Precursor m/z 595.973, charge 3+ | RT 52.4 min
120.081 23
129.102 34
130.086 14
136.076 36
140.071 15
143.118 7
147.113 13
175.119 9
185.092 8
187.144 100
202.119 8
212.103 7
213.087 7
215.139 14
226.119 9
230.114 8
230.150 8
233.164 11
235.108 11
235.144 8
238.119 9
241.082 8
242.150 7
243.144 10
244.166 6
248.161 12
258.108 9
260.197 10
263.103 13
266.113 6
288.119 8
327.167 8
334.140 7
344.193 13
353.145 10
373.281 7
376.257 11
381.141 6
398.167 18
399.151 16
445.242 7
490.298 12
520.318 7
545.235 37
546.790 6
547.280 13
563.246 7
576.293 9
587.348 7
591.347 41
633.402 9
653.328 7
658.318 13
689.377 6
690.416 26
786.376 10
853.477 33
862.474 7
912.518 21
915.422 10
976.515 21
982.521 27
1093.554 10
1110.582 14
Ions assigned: 591.347 [y5]; 545.235 [b5-H2O]; 136.076 [Y immonium]; 129.102 [y1-H2O]; 853.477 [y7]; 982.521 [y8]; 690.416 [y6]; 120.081 [F immonium]; 398.167 [b4-H2O]; 399.151 [b4-NH3]; 1110.582 [y9]; 130.086 [y1-NH3]; 147.113 [y1]; 263.103 [internal-DF]; 658.318 [b6-H2O]; 547.280 [y9-NH3²⁺]; 344.193 [internal-TNK]; 490.298 [y4]; 248.161 [y2]; 376.257 [y3]; 235.108 [internal-DF-CO]; 243.144 [internal-NK]; 1093.554 [y9-NH3]; 915.422 [b8-H2O]; 786.376 [b7-H2O]; 258.108 [internal-QE]; 230.150 [y2-H2O]; 288.119 [internal-TAD]; 230.114 [b2]; 202.119 [a2]; 563.246 [b5]; 213.087 [b2-NH3]; 334.140 [internal-ADF]; 212.103 [b2-H2O]; 445.242 [internal-TNKT]; 242.150 [internal-LQ]; 546.790 [y9-H2O²⁺]
Proposed peptides: {"QTADFLQEYVTNKTK": "99%"}
Calculated mass: 1784.8945 Da
Bonds covered: 11 of 14
Protein match: A-kinase anchor protein 8-like (AKAP8L, Q9ULX6)

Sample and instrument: Organism of origin: Homo sapiens. Sample conditions: clinical group: histologically normal; time: fetal; material: ovary; extract: basic reversed-phase peptide fractionation; method: basic reversed-phase fractionation, LTQ Orbitrap Elite; fraction: 23. The protease here was trypsin. Ion dissociation was performed by HCD.